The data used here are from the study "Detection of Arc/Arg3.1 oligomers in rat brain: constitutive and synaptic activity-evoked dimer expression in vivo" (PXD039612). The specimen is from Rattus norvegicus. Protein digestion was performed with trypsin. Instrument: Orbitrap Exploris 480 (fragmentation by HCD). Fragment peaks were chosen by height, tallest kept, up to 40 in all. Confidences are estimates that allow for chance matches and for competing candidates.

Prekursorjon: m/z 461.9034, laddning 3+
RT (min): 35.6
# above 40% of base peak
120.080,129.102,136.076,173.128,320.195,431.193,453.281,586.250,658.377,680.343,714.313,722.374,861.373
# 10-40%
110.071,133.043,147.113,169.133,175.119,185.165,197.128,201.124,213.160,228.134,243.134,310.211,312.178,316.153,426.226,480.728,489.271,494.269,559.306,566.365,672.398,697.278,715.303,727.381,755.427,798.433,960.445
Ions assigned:
175.119	y(1) +R
312.178	y(2) +H
426.226	y(3) +N
586.250	y(4) +C(cam)
714.313	y(5) +Q
861.373	y(6) +F
431.193	y(6)²⁺
960.445	y(7) +V
480.728	y(7)²⁺
697.278	y(5)-NH3
310.211	internal-PVL
110.071	H immonium
120.080	F immonium
133.043	C(cam) immonium
Shortlist: {"NPVLVFQC(cam)NHR": "very strong"}
PTMs: carbamidomethylation on C8
Residues whose order the peaks leave open: N1-L4